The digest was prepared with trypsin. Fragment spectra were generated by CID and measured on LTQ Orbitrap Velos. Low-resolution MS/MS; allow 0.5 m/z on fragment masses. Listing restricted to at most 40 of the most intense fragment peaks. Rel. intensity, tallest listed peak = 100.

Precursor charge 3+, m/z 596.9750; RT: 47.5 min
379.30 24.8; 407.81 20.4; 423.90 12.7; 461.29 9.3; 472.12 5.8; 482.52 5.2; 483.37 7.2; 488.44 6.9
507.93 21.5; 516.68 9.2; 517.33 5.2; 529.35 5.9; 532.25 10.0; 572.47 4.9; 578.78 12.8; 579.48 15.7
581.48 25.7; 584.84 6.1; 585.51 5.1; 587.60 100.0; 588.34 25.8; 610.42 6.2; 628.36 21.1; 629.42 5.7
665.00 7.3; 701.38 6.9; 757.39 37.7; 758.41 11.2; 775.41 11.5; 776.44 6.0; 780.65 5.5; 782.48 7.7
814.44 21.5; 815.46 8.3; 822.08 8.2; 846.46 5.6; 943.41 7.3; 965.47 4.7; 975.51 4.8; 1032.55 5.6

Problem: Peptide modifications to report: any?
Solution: No modification to report.

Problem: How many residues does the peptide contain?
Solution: 17 residues.

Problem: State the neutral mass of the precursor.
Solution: With 1.00728 as the proton mass, (m/z − 1.00728) × 3 = 1787.903 Da.

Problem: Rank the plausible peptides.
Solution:
1. TQTVVVFAEGPQADQAK [confident, 99%]

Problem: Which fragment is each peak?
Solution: y_4 at 461.29 | y_5 at 532.25 | y_7 at 757.39 | y_7^2 at 379.30 | y_8 at 814.44 | y_8^2 at 407.81 | y_9 at 943.41 | y_9^2 at 472.12 | y_11^2 at 581.48 | y_15^2 at 780.65 | b_5 at 529.35 | b_6 at 628.36 | b_7 at 775.41 | b_8 at 846.46 | b_8^2 at 423.90 | b_9 at 975.51 | b_9^2 at 488.44 | b_10 at 1032.55 | b_10^2 at 516.68 | b_13^2 at 665.00 | b_16^2 at 822.08 | b_6-18 at 610.42 | y_10^2 or b_10-18^2 at 507.93 | b_7+i at 776.44 | y_8+i at 815.46